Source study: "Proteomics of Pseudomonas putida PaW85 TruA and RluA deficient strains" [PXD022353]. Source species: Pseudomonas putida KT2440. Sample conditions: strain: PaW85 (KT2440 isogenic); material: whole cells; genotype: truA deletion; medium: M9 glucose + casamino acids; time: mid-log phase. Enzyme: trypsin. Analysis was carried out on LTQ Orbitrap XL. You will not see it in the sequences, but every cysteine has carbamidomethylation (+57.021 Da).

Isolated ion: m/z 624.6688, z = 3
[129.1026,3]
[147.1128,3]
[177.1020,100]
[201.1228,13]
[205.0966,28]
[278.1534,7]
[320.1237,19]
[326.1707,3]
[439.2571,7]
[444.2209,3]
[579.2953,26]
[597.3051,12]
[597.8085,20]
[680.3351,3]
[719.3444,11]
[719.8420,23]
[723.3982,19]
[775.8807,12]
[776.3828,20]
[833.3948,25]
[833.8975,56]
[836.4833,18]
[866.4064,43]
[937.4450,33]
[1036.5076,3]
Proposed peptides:
- VGQPVELLVAGETPMGFK: 90%
Calculated monoisotopic mass: 1870.9863 Da
Explained intensity: 32%
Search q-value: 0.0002
Protein match: S1 motif domain-containing protein (PP_4563, Q88EA3)
Position in protein: 147-164
Taxon: Pseudomonas putida
Observed mass: 1870.985 Da
Residues whose order the peaks leave open: V1-L7, G11-E12, P14-F17
Identified fragments:
* 129.1026 = a2
* 147.1128 = y1
* 326.1707 = int. PVE
* 439.2571 = int. PVEL
* 579.2953 = y5
* 680.3351 = y6
* 723.3982 = b7
* 836.4833 = b8
* 866.4064 = y8
* 937.4450 = y9
* 1036.5076 = y10